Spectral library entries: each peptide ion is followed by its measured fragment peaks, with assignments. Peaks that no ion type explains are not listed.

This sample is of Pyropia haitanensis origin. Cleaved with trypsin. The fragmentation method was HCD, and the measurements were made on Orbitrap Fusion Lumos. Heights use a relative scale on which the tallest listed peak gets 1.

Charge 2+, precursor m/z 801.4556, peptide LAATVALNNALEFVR
157.134:0.128 <a2+>,173.129:0.065 <TV-CO internal>,175.119:0.215 <y1+>,185.128:0.199 <b2+>,201.121:0.138 <TV internal>,
256.165:0.126 <b3+>,339.205:0.210 <b4-H2O+>,357.210:0.068 <b4+>,398.237:0.117 <VALN internal>,421.259:0.109 <y3+>,
438.277:0.089 <b5-H2O+>,456.277:0.068 <b5+>,550.304:0.112 <y4+>,848.465:0.214 <y7+>,962.512:0.579 <y8+>,
1075.587:0.611 <y9+>,1146.630:1.000 <y10+>,1245.694:0.334 <y11+>
Est. probability: 99%

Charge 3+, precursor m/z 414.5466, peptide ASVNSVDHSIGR
131.081:0.297 <a2+>,159.076:0.243 <b2+>,159.112:0.729 <SV-CO internal>,169.097:0.102 <SV-H2O internal>,174.087:0.120 <NS-CO internal>,
175.118:0.143 <y1+>,187.107:0.161 <SV internal>,202.082:0.201 <NS internal>,214.118:0.134 <VN internal>,232.139:0.166 <y2+>,
240.134:0.085 <b3-H2O+>,253.093:0.091 <DH internal>,276.158:0.083 <y5-H2O++>,283.139:0.146 <SVN-H2O internal>,285.162:0.230 <y5++>,
301.151:0.151 <SVN internal>,342.676:0.212 <y6++>,345.225:0.146 <y3+>,392.210:0.156 <y7++>,426.721:0.139 <y8-H2O++>,
432.257:0.608 <y4+>,435.727:0.360 <y8++>,483.743:0.159 <y9-H2O++>,484.238:0.368 <y9-NH3++>,492.748:0.417 <y9++>,
542.283:0.085 <y10++>,569.318:0.989 <y5+>,666.332:0.092 <y6-H2O+>,684.345:1.000 <y6+>,783.414:0.334 <y7+>,
870.447:0.350 <y8+>,967.469:0.086 <y9-NH3+>,984.489:0.282 <y9+>
Est. probability: 99%

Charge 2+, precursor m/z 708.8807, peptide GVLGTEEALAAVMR
129.102:0.539 <a2+>,175.119:0.251 <y1+>,476.264:0.221 <y4+>,547.305:0.355 <y5+>,660.383:0.402 <y6+>,
731.421:0.484 <y7+>,860.461:0.664 <y8+>,1090.539:0.315 <y10+>,1147.581:1.000 <y11+>
Est. probability: 99%

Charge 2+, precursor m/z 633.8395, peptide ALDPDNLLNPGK
129.102:0.093 <y1-H2O+>,147.112:0.115 <y1+>,157.133:1.000 <a2+>,185.093:0.076 <DP-CO internal>,185.129:0.459 <b2+>,
204.134:0.125 <y2+>,213.086:0.158 <DP internal>,229.118:0.116 <LD internal>,300.155:0.310 <b3+>,301.188:0.896 <y3+>,
327.130:0.208 <PDN internal>,328.117:0.078 <DPD internal>,415.229:0.430 <y4+>,440.216:0.202 <PDNL internal>,484.268:0.452 <y9++>,
528.316:0.266 <y5+>,553.299:0.139 <PDNLL internal>,641.400:0.102 <y6+>,667.345:0.229 <PDNLLN internal>,755.441:0.284 <y7+>,
870.473:0.239 <y8+>,967.528:0.784 <y9+>,1082.536:0.272 <y10+>
Est. probability: 99%

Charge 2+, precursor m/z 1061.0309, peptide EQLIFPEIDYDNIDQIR
240.099:0.142 <b2-H2O+>,258.109:0.282 <b2+>,353.184:0.215 <b3-H2O+>,371.195:0.272 <b3+>,416.264:0.129 <y3+>,
455.213:0.039 <PEID internal>,484.274:0.054 <b4+>,531.292:0.039 <y4+>,745.876:0.040 <y12++>,758.421:0.182 <y6+>,
873.456:0.063 <y7+>,1036.509:0.213 <y8+>,1151.543:0.133 <y9+>,1264.629:0.115 <y10+>,1393.683:0.060 <y11+>,
1473.702:0.042 <y12-NH3+>,1490.714:1.000 <y12+>,1620.737:0.039 <y13-NH3+>,1637.778:0.402 <y13+>,1750.839:0.074 <y14+>
Est. probability: 99%

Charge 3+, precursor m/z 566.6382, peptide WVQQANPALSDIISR
159.090:0.283 <immonium W>,175.118:0.252 <y1+>,258.159:0.198 <a2+>,375.236:0.204 <y3+>,488.318:0.290 <y4+>,
542.272:0.140 <b4+>,603.344:0.330 <y5+>,613.317:0.160 <b5+>,690.377:0.939 <y6+>,710.328:0.271 <b6-NH3+>,
727.350:0.637 <b6+>,803.457:1.000 <y7+>,971.562:0.232 <y9+>
Est. probability: 99%